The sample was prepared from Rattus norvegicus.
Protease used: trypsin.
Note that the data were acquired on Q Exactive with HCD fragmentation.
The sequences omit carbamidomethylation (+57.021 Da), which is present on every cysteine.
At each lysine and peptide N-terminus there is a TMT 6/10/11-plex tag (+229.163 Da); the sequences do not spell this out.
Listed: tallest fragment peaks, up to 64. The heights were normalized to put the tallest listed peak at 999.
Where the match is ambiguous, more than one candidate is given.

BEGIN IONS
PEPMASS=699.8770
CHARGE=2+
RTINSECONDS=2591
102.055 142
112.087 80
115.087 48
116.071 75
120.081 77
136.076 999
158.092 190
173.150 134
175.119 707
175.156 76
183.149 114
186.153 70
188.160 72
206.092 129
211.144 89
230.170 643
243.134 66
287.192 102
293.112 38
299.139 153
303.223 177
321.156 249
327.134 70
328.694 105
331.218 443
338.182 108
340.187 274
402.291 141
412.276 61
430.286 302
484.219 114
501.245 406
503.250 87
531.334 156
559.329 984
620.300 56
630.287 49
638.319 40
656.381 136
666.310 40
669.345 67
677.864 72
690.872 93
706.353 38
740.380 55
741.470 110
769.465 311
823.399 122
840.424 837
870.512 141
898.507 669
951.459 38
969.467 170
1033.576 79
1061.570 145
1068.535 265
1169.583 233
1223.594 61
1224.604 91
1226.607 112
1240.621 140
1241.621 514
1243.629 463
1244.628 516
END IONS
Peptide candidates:
- TVEPLEYYR - firm, 99%
Mods: only the fixed ones
Elemental formula: C62[13C]4H100N13[15N]O19
Explained intensity: 75%
From protein: Exosome complex component RRP43 (Exosc8, A6JVC8)
Protein positions: 7-15
Observed mass: 1397.739 Da
Residues the ladder does not order: none
Explained peaks: Imm-E 102.055, Imm-R-NH3 112.087, Imm-Y 136.076, y1-NH3 158.092, y1 175.119, internal-PL-CO 183.149, internal-PL 211.144, tag ion 230.170, internal-LE 243.134, internal-EY 293.112, internal-YY-CO 299.139, a1 303.223, y2-NH3 321.156, internal-YY 327.134, b1 331.218, y2 338.182, internal-EPL 340.187, a2 402.291, b2-H2O 412.276, b2 430.286, y3-NH3 484.219, y3 501.245, internal-PLEY 503.250, a3 531.334, b3 559.329, y4 630.287, b4 656.381, internal-PLEYY 666.310, precursor-H2O++ 690.872, a5 741.470, b5 769.465, y6-NH3 823.399, y6 840.424, a6 870.512, b6 898.507, y7-H2O 951.459, y7 969.467, a7 1033.576, b7 1061.570, y8 1068.535